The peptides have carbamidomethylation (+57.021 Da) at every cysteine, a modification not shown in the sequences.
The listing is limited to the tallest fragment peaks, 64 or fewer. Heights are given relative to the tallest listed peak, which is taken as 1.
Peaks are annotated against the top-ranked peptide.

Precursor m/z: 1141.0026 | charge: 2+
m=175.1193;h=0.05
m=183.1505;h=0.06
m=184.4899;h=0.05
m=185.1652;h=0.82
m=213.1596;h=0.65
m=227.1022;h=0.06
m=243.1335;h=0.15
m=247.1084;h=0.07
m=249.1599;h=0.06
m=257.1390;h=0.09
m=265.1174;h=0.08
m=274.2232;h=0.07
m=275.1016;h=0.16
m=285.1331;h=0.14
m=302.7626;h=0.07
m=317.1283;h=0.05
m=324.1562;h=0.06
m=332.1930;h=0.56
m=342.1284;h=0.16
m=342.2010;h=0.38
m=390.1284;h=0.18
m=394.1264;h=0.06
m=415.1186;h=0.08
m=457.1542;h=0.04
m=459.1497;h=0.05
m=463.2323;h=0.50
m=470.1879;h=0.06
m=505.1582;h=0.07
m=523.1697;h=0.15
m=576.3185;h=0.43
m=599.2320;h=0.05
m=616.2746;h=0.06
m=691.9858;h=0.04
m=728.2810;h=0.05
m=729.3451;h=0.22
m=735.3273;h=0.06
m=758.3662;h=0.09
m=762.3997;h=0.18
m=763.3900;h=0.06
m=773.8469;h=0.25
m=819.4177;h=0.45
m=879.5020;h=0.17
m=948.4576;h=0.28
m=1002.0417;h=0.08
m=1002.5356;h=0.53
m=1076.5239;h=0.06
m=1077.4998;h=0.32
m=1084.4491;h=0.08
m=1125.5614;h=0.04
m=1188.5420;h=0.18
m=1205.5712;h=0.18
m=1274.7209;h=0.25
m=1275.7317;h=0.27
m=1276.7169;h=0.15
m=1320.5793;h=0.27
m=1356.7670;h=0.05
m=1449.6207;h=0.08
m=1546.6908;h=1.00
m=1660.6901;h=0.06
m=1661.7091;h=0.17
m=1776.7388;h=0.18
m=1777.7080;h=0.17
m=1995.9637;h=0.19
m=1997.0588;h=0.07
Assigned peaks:
- y3+ +GQK, 332.1930
- y4+ +M, 463.2323
- y5+ +L, 576.3185
- y6+ +W, 762.3997
- y7+ +G, 819.4177
- y8+ +E, 948.4576
- y9+ +E, 1077.4998
- y10+ +Q, 1205.5712
- y11+ +D, 1320.5793
- y12+ +E, 1449.6207
- y13+ +P, 1546.6908
- y13++, 773.8469
- y14+ +D, 1661.7091
- y15+ +D, 1776.7388
- b2+ +VI, 213.1596
- b3+ +E, 342.2010
- b6+ +YDD, 735.3273
- y10-NH3+, 1188.5420
- a2+, 185.1652
- int. PE, 227.1022
- int. IE, 243.1335
- int. MGQ, 317.1283
- int. DPE, 342.1284
- int. YDD, 394.1264
- int. DDPE, 457.1542
- int. PEDQ, 470.1879
- int. EYDD, 523.1697
- int. PEDQE, 599.2320
Putative IDs:
* VIEYDDPEDQEEGWLMGQK (prob. 0.99)
PTMs: none
Elemental formula: C99H145N23O37S
Monoisotopic mass: 2279.9892 Da
Precursor error: +0.6 ppm
Intensity explained: 66%
Backbone bonds with an ion: 15 of 18
Protein's organism: Drosophila melanogaster
Residues the ladder does not order: V1-I2, G17-K19

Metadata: This sample is of Drosophila melanogaster origin. Recorded for this sample: material: flight muscle. Proteolysis was carried out with trypsin. For these measurements the instrument was Q Exactive HF and fragmentation was done by HCD.